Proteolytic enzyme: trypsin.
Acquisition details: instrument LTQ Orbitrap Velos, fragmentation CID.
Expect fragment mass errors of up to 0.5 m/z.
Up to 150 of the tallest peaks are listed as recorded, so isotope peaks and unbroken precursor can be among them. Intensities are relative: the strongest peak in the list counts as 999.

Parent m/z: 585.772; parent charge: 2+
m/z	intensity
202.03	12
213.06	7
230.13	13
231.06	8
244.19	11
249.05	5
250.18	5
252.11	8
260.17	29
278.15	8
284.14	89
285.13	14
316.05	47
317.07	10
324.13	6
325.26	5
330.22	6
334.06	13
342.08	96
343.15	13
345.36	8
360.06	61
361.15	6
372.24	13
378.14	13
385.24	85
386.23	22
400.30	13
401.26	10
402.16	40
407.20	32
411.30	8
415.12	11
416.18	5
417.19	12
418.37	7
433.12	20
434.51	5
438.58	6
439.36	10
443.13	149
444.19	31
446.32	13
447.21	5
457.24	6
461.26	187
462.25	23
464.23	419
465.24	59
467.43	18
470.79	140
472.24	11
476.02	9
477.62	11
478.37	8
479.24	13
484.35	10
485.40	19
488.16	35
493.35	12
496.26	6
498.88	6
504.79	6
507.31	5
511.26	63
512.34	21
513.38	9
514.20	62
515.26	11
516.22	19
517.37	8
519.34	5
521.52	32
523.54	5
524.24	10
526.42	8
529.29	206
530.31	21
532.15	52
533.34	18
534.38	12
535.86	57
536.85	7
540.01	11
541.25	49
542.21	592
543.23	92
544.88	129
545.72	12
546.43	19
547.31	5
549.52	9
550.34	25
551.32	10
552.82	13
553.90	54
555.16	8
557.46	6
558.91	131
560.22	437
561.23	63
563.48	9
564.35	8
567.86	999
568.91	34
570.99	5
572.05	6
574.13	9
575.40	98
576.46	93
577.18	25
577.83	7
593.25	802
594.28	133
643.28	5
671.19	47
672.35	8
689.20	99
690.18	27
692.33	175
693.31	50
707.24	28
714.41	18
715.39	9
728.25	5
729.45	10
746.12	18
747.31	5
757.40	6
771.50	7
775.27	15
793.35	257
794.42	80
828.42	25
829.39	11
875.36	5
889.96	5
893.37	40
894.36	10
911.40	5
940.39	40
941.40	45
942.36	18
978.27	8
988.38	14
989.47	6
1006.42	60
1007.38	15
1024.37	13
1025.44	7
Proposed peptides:
  ETM[+15.9949]TVEGM[+15.9949]IK (99%)
Modifications: oxidation on M3 and oxidation on M8; Monoisotopic mass: 1169.5308 Da; Matched intensity: 44%; Cleavages seen: 7 of 9; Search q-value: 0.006; Neutral mass: 1169.529 Da; Residues the ladder does not order: E1-T2, I9-K10
Peak annotations: y2 = 260.17, b3-H2O = 360.06, b3-H2O 13C = 361.15, y3 = 407.20, b4-H2O = 461.26, b4-H2O 13C = 462.25, y4 = 464.23, y4 13C = 465.24, y8^2+ = 470.79, b5-H2O = 560.22, b5-H2O 13C = 561.23, y5-H2O = 575.40, y5 = 593.25, y5 13C = 594.28, b6-H2O = 689.20, b6-H2O 13C = 690.18, y6 = 692.33, y6 13C = 693.31, b6 = 707.24, y7 = 793.35, y7 13C = 794.42, b8-H2O = 893.37, b8-H2O 13C = 894.36, y8 = 940.39, b9-H2O = 1006.42, b9-H2O 13C = 1007.38